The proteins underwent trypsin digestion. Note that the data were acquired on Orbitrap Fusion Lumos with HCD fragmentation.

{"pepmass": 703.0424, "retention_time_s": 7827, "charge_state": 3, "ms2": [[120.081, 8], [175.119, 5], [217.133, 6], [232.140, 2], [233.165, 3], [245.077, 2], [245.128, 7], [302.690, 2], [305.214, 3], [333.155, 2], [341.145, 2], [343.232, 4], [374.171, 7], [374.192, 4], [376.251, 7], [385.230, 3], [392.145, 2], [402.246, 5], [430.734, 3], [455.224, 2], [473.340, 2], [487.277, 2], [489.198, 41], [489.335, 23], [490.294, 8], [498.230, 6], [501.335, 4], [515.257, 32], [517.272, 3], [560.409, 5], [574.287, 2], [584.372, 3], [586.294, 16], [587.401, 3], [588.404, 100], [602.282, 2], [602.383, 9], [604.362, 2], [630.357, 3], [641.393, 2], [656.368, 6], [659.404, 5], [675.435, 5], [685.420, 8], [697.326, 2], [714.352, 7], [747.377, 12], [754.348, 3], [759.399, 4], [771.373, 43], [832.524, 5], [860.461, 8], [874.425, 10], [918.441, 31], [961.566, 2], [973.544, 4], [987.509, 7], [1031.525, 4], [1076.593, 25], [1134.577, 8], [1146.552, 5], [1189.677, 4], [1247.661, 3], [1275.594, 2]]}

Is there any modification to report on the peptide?
The answer is yes: a TMTpro tag on the N-terminus.

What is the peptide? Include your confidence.
(tmtpro)-ALVPFEDLFGQAPGGER [99%]

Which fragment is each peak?
| m/z | ion |
|---|---|
| 175.119 | y1 |
| 515.257 | y5 |
| 586.294 | y6 |
| 714.352 | y7 |
| 771.373 | y8 |
| 918.441 | y9 |
| 1031.525 | y10 |
| 1146.552 | y11 |
| 1275.594 | y12 |
| 376.251 | b1 |
| 489.335 | b2 |
| 588.404 | b3 |
| 832.524 | b5 |
| 961.566 | b6 |
| 1076.593 | b7 |
| 1189.677 | b8 |
| 498.230 | y5-NH3 |
| 697.326 | y7-NH3 |
| 754.348 | y8-NH3 |
| 560.409 | a3 |
| 217.133 | int. PF-CO |
| 245.077 | int. ED |
| 245.128 | int. PF |
| 333.155 | int. FGQ |
| 341.145 | int. PGGE |
| 374.171 | int. PFE |
| 392.145 | int. FED |
| 489.198 | int. PFED |
| 602.282 | int. PFEDL |
| 120.081 | immonium F |
| 305.214 | cleaved tag |